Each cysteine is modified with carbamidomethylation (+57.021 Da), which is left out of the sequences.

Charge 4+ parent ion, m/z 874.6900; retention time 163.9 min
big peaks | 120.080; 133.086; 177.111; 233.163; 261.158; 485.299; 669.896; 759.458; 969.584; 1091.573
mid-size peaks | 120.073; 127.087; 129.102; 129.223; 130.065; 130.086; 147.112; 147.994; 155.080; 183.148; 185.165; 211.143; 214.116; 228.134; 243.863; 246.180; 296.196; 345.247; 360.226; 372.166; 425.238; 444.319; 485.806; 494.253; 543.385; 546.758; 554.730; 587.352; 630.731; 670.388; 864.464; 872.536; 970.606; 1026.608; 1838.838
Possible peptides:
- LFVGGLNFNTDEQALEDHFSSFGPISEVVVVK with an M+1 precursor - 0.80
What each peak is: F immonium (120.080), internal GP-28 (127.087), y1-18 (129.102), y1-17 (130.086), y1 (147.112), internal GP (155.080), internal PI-28 (183.148), internal PI (211.143), internal VGG (214.116), internal LN (228.134), a2 (233.163), y2 (246.180), b2 (261.158), y3 (345.247), b3 (360.226), internal HFS (372.166), y4 (444.319), y9^2 (485.299), y5 (543.385), b6 (587.352), y7 (759.458), y8 (872.536), y9 (969.584), y10 (1026.608)

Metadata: Material from Homo sapiens was analysed. The sample: run type: fraction series; strain: HEK293; material: cells; dose: 1 mg peptide; fraction: 02. Cleavage enzyme: trypsin. The method of fragmentation was HCD.